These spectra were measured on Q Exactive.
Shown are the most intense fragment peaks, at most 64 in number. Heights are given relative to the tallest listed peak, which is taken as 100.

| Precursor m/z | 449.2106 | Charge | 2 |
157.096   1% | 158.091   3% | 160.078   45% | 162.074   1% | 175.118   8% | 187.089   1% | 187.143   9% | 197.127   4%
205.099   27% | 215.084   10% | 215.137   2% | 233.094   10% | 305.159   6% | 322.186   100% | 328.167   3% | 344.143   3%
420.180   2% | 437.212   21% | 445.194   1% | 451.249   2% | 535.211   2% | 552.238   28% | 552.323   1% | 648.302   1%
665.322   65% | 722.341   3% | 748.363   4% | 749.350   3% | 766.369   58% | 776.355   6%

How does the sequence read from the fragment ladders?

The precursor sits at m/z 449.2106 with charge 2+, so the neutral mass is 896.407 Da.

y series read C-terminus first; origin at water plus a proton (19.018):
y1 175.118: +156.100 = R
y2 322.186: +147.068 = F
y3 437.212: +115.026 = maybe D
y4 552.238: +115.026 = D
y5 665.322: +113.084 = L/I
y6 766.369: +101.047 = T
Between the last y ion and the whole peptide (MH+): 131.04 = M

Partial sequence: MTLD[115.026 Da]FR. L = Leu or Ile.

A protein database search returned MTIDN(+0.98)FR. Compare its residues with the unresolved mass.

115.026: N(+0.98), 115.027 by calculation
Peptide mass: 896.406 Da (calculated).

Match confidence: 99%
Explained peaks: 158.091 is y1-NH3; 175.118 is y1; 187.143 is int(TI-CO); 197.127 is int(TI-H2O); 205.099 is a2; 215.084 is b2-H2O; 215.137 is int(TI); 233.094 is b2; 305.159 is y2-NH3; 322.186 is y2; 328.167 is b3-H2O; 344.143 is int(IDN(+0.98)); 437.212 is y3; 445.194 is int(TIDN(+0.98)); 535.211 is y4-NH3; 552.238 is y4; 648.302 is y5-NH3; 665.322 is y5; 748.363 is y6-H2O; 766.369 is y6